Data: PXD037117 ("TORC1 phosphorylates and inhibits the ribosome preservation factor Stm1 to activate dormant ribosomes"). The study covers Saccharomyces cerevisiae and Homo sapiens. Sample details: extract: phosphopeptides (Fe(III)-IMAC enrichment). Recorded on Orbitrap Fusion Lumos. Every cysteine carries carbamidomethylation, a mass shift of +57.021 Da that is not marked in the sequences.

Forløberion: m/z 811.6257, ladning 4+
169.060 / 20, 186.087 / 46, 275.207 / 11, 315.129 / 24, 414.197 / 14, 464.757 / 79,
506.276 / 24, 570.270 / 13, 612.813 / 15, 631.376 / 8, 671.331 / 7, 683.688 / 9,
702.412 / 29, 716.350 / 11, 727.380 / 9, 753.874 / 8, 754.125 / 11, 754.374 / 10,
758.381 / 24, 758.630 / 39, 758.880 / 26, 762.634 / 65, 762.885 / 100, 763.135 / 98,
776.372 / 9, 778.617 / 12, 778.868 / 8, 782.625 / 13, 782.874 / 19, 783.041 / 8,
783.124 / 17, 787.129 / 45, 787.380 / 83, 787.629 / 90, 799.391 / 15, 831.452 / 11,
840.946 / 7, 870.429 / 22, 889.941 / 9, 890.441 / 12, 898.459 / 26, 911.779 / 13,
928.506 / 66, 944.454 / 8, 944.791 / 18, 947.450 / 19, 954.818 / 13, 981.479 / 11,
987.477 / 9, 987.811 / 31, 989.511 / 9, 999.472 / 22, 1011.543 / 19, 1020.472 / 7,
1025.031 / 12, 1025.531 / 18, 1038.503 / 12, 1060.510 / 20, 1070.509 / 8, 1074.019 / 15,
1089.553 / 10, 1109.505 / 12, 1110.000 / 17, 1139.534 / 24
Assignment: GQEVKEQAEAS[Phospho]IDNLKNEAT[Phospho]PEAEQVKK
Estimated probability: 0.99
Modified residues: phosphorylation on S11 and phosphorylation on T20
Elemental formula: C129H217N37O56P2
Monoisotopic mass: 3242.4745 Da
Residues the ladder does not order: G1-Q2, K5-E6, S11-I12, N14-L15, K16-T20, E24-V26
Annotation:
ion	m/z
b2-NH3	169.060
b2	186.087
y2	275.207
b3	315.129
b4	414.197
y8 2+	464.757
y9-H3PO4 2+	506.276
b11-H3PO4 2+	570.270
y5	631.376
b6	671.331
y6	702.412
y13-H3PO4 2+	727.380
y13 2+	776.372
parent-H3PO4 4+	787.129
parent-H3PO4 4+ iso1	787.380
parent-H3PO4 4+ iso2	787.629
b7	799.391
y7	831.452
y15-H3PO4 2+	840.946
b8	870.429
y15 2+	889.941
y15 2+ iso1	890.441
y16-H3PO4 2+	898.459
y8	928.506
y16 2+	947.450
b9	999.472
y9-H3PO4	1011.543
y18-H3PO4 2+	1038.503
b10	1070.509
y19-H3PO4 2+	1074.019
b11-H3PO4	1139.534